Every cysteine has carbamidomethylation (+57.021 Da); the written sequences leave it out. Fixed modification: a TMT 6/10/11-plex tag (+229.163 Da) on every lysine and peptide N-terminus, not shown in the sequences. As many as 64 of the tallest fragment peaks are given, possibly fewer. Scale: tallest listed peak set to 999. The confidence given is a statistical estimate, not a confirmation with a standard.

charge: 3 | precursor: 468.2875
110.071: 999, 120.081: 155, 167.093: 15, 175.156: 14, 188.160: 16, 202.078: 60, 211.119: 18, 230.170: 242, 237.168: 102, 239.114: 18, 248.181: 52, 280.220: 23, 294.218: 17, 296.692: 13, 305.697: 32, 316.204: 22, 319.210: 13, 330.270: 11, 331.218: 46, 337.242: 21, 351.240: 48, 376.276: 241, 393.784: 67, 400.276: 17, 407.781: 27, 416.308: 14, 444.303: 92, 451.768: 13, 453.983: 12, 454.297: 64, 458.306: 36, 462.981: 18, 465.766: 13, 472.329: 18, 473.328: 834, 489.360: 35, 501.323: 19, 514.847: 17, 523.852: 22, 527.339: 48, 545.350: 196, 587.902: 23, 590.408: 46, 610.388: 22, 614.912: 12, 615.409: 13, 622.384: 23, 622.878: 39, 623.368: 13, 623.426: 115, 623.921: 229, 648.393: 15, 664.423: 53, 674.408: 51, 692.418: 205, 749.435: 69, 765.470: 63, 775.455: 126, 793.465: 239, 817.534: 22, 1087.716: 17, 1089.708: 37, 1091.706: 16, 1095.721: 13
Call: TITFTHPK
Reliability: confident
Competing matches: nothing close
Modifications: only the fixed ones
Molecular formula: C60[13C]8H109N13[15N]2O16
Monoisotopic mass: 1401.8386 Da
Mass error: +1.5 ppm
Share of listed intensity explained: 73%
Neutral mass: 1401.841 Da
Order not shown by the fragments: none
Peak assignments: 110.071 -> Imm-H | 120.081 -> Imm-F | 211.119 -> internal-TH-CO | 230.170 -> intact tag | 237.168 -> y2++ | 239.114 -> internal-TH | 305.697 -> y3++ | 331.218 -> b1+ | 376.276 -> y1+ | 416.308 -> a2+ | 444.303 -> b2+ | 465.766 -> b6++ | 473.328 -> y2+ | 527.339 -> b3-H2O+ | 545.350 -> b3+ | 610.388 -> y3+ | 664.423 -> a4+ | 674.408 -> b4-H2O+ | 692.418 -> b4+ | 765.470 -> a5+ | 775.455 -> b5-H2O+ | 793.465 -> b5+

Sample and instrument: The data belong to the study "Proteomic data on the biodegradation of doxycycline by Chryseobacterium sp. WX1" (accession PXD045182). The specimen is from Chryseobacterium sp. P567. The sample: strain: WX1; material: cells; time: 24 h; medium: doxycycline degradation medium. Protease for the digest: trypsin. Fragment spectra were generated by HCD and measured on Orbitrap Exploris 480.